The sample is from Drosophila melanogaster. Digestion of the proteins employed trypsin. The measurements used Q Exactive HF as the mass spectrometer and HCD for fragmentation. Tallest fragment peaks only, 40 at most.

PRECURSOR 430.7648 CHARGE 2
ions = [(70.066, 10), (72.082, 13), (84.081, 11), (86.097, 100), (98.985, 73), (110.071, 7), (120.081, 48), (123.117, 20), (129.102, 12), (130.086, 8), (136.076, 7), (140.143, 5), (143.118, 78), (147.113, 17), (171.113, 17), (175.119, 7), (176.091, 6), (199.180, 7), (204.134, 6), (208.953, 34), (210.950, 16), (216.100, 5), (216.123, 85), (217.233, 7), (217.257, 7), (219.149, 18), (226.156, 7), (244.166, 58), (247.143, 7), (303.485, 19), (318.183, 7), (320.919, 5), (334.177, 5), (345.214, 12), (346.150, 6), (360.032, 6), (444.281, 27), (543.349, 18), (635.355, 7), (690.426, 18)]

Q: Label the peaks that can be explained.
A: 70.07 [Imm-P]; 72.08 [Imm-V]; 84.08 [Imm-K-NH3]; 86.10 [Imm-L/I]; 120.08 [Imm-F]; 129.10 [y(1)-H2O]; 130.09 [y(1)-NH3]; 143.12 [a(2)]; 147.11 [y(1)]; 171.11 [b(2)]; 219.15 [internal FV-CO]; 226.16 [y(2)-H2O]; 244.17 [y(2)]; 247.14 [internal FV]; 318.18 [b(3)]; 334.18 [internal FVS]; 444.28 [y(4)]; 543.35 [y(5)]; 690.43 [y(6)]

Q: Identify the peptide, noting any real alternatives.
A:
- GLFVSLPK (confidence 0.99)

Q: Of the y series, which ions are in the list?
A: y1, y2, y4, y5 and y6.

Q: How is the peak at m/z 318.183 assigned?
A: m/z 318.183 is identified as b(3), representing the first 3 residues (GLF), charge 1+.